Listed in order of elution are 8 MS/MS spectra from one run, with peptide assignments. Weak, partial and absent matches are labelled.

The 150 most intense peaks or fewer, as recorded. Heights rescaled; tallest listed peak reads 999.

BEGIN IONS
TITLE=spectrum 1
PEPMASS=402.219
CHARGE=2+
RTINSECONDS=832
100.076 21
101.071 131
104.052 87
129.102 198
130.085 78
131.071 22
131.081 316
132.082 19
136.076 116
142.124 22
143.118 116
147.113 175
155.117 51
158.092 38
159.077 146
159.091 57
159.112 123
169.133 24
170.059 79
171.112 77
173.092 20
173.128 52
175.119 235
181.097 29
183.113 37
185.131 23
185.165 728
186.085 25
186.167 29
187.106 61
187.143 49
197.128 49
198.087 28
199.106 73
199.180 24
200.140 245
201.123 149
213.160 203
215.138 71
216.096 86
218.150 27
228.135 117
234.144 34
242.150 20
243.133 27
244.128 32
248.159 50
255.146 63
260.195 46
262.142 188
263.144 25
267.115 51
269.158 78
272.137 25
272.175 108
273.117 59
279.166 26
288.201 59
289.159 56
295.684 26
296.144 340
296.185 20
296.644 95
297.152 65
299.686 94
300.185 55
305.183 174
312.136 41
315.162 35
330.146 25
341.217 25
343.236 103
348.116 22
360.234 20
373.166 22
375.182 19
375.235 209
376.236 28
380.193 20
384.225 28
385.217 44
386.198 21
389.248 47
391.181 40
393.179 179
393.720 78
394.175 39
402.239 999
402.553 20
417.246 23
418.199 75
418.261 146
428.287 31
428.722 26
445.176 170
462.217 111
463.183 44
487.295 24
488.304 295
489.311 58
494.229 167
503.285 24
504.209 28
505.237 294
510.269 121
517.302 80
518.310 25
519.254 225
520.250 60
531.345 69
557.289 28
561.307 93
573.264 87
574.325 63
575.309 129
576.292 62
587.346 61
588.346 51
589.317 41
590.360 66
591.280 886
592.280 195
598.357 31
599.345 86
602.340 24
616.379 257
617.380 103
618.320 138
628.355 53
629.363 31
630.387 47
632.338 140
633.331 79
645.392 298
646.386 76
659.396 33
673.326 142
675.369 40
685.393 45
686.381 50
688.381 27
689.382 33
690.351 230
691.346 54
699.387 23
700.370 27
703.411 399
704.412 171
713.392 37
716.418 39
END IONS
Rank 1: IVPTMDK, probability 0.95
Matched intensity: 29%
Annotation:
| m/z | ion |
|---|---|
| 591.280 | y5 |
| 185.165 | a2 |
| 296.144 | y5++ |
| 690.351 | y6 |
| 213.160 | b2 |
| 129.102 | y1-H2O |
| 592.280 | y5 13C |
| 262.142 | y2 |
| 393.179 | y3 |
| 147.113 | y1 |
| 445.176 | int PTMD |
| 494.229 | y4 |
| 673.326 | y6-NH3 |
| 296.644 | y5++ 13C |
| 104.052 | immonium M |
| 130.085 | y1-NH3 |
| 312.136 | int PTM-H2O |
| 244.128 | y2-H2O |
| 186.167 | a2 13C |
| 263.144 | y2 13C |
| 330.146 | int PTM |

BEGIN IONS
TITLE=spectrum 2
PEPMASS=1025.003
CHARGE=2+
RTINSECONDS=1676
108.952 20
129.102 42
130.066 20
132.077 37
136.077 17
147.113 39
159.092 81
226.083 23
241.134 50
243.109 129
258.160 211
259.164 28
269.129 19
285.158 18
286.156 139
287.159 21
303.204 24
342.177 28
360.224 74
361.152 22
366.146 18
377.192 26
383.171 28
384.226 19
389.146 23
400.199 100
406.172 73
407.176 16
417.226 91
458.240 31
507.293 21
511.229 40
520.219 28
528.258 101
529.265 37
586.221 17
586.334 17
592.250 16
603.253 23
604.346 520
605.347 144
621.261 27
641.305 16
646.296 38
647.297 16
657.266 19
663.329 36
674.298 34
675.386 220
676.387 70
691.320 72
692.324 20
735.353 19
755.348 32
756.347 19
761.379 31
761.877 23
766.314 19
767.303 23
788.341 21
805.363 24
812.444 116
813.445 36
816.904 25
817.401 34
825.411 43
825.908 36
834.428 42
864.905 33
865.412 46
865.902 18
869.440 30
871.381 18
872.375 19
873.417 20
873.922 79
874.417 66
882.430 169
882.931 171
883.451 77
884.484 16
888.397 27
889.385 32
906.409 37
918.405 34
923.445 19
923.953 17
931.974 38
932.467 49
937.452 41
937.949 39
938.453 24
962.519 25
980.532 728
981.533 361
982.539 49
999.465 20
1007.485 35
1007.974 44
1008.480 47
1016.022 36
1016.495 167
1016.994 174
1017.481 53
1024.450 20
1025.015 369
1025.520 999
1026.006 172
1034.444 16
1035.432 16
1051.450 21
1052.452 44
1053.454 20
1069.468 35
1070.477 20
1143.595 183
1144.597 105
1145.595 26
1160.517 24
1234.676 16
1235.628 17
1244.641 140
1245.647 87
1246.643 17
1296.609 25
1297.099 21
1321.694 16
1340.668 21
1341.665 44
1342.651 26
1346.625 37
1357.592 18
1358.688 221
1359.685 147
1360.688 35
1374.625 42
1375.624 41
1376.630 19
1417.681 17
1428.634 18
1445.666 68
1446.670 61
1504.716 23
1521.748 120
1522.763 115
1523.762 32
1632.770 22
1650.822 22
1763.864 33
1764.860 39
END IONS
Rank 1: none found

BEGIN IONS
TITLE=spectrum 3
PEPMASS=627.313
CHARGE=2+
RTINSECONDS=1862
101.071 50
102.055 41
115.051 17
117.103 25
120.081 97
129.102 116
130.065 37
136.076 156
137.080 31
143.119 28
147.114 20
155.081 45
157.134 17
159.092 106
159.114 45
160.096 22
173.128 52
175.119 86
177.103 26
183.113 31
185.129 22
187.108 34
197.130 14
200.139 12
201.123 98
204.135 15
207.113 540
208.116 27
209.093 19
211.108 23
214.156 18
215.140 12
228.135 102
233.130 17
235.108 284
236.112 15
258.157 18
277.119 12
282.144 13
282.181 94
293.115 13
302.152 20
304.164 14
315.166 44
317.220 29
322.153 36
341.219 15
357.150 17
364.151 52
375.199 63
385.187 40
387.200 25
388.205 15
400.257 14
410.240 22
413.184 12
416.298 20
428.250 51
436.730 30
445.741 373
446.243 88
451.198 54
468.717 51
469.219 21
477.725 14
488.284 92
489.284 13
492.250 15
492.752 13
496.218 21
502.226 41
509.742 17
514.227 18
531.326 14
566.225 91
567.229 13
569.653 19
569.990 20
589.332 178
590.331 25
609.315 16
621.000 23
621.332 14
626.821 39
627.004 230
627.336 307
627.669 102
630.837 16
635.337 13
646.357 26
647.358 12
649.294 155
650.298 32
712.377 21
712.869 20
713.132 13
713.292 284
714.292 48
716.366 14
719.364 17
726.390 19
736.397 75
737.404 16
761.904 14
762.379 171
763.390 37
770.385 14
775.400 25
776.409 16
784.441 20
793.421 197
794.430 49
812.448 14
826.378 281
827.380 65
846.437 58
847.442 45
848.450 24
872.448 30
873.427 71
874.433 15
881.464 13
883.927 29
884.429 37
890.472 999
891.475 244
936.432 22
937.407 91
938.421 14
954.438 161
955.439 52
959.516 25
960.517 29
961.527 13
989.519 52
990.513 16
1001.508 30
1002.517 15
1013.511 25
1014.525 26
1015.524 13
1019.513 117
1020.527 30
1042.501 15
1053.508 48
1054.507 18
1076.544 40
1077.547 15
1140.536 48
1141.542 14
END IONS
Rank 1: LSVQLFDEM(ox)R, probability 0.99
Matched intensity: 30%
Annotation:
| m/z | ion |
|---|---|
| 713.292 | y5 |
| 826.378 | y6 |
| 762.379 | y6-CH4SO |
| 954.438 | y7 |
| 649.294 | y5-CH4SO |
| 201.123 | b2 |
| 120.081 | immonium F |
| 282.181 | b3-H2O |
| 488.284 | int VQLF |
| 566.225 | y4 |
| 937.407 | y7-NH3 |
| 175.119 | y1 |
| 827.380 | y6 13C |
| 451.198 | y3 |
| 173.128 | a2 |
| 955.439 | y7 13C |
| 428.250 | b4 |
| 468.717 | y7-H2O++ |
| 101.071 | immonium Q |
| 1140.536 | y9 |
| 714.292 | y5 13C |
| 1053.508 | y8 |
| 315.166 | int SVQ |
| 502.226 | y4-CH4SO |
| 102.055 | immonium E |
| 1076.544 | y9-CH4SO |
| 322.153 | y2 |
| 650.298 | y5-CH4SO 13C |
| 183.113 | b2-H2O |
| 387.200 | y3-CH4SO |
| 410.240 | b4-H2O |
| 936.432 | y7-H2O |
| 469.219 | y7-H2O++ 13C |
| 258.157 | y2-CH4SO |
| 1054.507 | y8 13C |
| 357.150 | y5++ |
| 1077.547 | y9-CH4SO 13C |
| 341.219 | int VQL |
| 1141.542 | y9 13C |
| 400.257 | a4 |
| 477.725 | y7++ |
| 489.284 | int VQLF 13C |
| 567.229 | y4 13C |

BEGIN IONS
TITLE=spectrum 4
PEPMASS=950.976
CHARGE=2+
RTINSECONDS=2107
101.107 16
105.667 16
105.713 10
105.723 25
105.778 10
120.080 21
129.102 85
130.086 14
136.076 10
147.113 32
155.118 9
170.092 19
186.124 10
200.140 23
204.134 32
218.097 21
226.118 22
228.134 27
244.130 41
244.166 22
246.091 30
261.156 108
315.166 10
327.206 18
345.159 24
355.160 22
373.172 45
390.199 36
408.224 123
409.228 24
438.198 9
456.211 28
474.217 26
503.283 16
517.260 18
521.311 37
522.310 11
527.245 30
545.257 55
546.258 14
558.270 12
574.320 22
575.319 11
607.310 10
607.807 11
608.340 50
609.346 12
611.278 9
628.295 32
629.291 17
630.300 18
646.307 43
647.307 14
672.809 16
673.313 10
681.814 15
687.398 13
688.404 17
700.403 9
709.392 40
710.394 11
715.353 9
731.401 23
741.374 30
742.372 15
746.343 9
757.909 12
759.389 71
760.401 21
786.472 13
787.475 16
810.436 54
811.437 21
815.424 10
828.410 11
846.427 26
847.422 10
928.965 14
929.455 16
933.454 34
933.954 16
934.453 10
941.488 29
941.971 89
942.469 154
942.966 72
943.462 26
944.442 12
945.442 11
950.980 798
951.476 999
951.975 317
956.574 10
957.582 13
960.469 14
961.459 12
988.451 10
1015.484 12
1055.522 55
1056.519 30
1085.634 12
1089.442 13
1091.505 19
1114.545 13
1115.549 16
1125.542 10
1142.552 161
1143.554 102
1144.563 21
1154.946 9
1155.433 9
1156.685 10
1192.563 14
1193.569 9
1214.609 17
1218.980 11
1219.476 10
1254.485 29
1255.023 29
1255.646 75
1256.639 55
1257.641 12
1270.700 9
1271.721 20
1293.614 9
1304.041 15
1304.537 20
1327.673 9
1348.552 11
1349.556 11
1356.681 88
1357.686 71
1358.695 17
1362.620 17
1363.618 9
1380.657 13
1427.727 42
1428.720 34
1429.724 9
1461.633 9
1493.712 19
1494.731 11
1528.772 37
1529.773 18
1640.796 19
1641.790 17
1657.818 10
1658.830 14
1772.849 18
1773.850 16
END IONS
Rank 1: QPFRPNDTVEIEGDVGK, probability 0.35 / other, probability 0.65
Annotation:
| m/z | ion |
|---|---|
| 942.469 | precursor-NH3++ |
| 941.971 | precursor-H2O++ |
| 129.102 | y1-H2O |
| 942.966 | precursor-NH3++ 13C |
| 1055.522 | b9 |
| 608.340 | b5-H2O |
| 1528.772 | y14 |
| 147.113 | y1 |
| 204.134 | y2 |
| 1056.519 | b9 13C |
| 527.245 | int PNDTV |
| 943.462 | precursor-NH3++ 13C2 |
| 846.427 | y8 |
| 226.118 | b2 |
| 120.080 | immonium F |
| 1529.773 | y14 13C |
| 1772.849 | y16 |
| 629.291 | y12-H2O++ |
| 1773.850 | y16 13C |
| 101.107 | immonium K |
| 1658.830 | y15-NH3 |
| 130.086 | y1-NH3 |
| 609.346 | b5-H2O 13C |
| 828.410 | y8-H2O |
| 186.124 | y2-H2O |
| 1657.818 | y15-H2O |

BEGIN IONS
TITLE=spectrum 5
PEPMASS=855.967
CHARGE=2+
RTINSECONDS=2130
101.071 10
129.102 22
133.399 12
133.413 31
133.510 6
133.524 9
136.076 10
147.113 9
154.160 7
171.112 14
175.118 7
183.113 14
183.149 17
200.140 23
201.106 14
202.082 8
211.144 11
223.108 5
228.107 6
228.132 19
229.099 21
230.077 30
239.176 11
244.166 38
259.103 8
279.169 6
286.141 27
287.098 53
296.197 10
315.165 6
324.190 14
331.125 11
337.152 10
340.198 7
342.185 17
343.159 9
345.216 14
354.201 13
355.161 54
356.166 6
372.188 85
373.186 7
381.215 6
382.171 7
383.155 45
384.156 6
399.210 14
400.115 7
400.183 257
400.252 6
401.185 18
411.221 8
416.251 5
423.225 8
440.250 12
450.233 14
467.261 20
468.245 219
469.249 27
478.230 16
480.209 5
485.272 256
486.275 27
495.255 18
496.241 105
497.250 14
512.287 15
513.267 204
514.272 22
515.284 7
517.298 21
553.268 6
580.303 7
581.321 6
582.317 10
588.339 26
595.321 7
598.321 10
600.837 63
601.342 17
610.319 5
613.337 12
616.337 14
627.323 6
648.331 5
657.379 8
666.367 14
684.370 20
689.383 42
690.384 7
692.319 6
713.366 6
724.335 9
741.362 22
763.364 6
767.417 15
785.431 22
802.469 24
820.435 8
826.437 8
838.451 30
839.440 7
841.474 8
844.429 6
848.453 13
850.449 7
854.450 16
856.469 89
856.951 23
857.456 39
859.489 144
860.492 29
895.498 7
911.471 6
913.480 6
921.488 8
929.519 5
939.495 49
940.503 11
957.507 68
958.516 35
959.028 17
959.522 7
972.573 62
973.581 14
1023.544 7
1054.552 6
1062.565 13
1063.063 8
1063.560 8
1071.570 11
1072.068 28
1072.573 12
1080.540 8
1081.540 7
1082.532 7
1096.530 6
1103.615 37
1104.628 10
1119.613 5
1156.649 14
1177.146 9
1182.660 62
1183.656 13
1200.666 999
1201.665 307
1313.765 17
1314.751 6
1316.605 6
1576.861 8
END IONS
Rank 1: unknown

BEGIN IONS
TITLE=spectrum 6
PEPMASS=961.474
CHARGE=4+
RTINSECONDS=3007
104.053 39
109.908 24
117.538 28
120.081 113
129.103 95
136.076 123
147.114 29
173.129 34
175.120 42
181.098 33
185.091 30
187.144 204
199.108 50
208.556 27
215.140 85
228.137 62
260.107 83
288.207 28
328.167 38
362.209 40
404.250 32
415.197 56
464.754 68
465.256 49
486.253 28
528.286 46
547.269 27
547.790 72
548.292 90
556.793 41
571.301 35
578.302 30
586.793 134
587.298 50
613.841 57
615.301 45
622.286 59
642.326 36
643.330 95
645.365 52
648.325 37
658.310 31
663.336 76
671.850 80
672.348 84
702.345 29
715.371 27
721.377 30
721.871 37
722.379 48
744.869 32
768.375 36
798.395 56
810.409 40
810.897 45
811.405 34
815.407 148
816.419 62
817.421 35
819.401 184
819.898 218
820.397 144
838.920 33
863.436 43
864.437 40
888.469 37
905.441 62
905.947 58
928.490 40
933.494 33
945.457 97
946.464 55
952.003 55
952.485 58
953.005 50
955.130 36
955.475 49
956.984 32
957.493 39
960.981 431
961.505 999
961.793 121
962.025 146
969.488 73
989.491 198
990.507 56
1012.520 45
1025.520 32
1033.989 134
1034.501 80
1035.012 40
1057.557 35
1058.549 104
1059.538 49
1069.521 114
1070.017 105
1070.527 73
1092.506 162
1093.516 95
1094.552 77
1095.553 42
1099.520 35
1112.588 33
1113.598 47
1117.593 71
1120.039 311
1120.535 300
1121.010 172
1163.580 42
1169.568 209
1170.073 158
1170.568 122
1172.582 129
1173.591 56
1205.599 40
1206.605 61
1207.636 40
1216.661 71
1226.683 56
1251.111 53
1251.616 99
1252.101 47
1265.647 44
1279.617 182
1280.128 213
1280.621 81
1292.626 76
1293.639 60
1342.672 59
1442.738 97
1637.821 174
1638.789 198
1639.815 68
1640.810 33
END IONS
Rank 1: unknown

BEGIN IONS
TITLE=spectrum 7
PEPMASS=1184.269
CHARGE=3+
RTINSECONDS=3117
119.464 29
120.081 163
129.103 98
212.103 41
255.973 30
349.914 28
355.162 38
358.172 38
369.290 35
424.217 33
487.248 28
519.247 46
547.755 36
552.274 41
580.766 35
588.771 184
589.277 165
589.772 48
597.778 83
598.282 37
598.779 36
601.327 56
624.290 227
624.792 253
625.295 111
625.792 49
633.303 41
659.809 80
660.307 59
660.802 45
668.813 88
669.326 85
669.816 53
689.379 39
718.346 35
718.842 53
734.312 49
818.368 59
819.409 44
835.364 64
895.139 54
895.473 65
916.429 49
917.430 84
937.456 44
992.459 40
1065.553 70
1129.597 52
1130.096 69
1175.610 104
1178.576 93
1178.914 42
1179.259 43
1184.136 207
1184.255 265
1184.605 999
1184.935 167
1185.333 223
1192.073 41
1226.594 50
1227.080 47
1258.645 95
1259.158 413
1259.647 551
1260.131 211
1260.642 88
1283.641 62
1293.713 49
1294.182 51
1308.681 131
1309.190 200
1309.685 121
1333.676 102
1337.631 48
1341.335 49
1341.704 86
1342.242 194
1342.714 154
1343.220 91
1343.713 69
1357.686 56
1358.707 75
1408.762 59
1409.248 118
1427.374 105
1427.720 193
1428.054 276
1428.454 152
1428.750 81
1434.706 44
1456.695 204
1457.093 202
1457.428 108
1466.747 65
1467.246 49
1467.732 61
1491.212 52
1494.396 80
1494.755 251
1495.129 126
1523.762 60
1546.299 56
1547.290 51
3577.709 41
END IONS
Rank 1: no reliable match

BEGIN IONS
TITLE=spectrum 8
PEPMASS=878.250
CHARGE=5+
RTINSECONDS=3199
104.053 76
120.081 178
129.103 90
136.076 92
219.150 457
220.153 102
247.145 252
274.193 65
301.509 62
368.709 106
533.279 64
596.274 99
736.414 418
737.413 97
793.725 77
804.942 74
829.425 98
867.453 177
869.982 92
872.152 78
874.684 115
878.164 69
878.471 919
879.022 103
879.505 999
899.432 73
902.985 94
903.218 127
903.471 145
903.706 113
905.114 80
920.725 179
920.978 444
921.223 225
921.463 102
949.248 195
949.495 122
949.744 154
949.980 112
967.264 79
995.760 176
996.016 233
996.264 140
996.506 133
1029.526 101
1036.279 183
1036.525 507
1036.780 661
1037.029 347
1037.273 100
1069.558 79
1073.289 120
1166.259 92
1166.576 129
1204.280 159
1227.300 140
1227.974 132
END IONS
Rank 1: not identified

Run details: Species in the dataset: Cellulophaga lytica and Pseudosulfitobacter pseudonitzschiae. Protease: trypsin. The mass spectrometer used was Orbitrap Exploris 480, with HCD as the fragmentation method.